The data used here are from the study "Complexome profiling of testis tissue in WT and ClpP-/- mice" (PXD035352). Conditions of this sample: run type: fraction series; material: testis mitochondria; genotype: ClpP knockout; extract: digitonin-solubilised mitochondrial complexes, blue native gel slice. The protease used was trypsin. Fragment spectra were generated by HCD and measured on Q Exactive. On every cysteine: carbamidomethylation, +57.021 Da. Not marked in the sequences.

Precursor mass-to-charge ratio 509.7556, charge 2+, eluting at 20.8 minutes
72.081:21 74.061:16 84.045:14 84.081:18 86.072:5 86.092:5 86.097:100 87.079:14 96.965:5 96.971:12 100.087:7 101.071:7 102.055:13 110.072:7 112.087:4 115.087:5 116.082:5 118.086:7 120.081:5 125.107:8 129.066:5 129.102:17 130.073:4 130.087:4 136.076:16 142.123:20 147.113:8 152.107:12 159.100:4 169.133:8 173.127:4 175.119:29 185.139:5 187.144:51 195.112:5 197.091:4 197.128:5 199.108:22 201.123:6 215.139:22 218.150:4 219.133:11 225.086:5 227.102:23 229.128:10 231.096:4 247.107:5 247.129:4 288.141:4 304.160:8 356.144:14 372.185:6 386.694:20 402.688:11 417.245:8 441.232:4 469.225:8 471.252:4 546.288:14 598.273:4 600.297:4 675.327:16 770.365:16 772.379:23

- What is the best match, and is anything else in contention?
  1. TEELELER 98%

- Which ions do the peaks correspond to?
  {"74.06": "a1", "84.05": "E-H2O immonium", "86.10": "L/I immonium", "102.06": "E immonium", "112.09": "R-NH3 immonium", "175.12": "y1", "231.10": "b2", "304.16": "y2", "417.25": "y3", "546.29": "y4"}

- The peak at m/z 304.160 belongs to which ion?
  That's y2 at m/z 304.160, in other words the last 2 residues (ER), charge 1+.

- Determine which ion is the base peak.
  m/z 86.097 is labelled L/I immonium, which refers to the immonium ion of leucine or isoleucine.

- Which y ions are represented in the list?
  y1, y2, y3 and y4.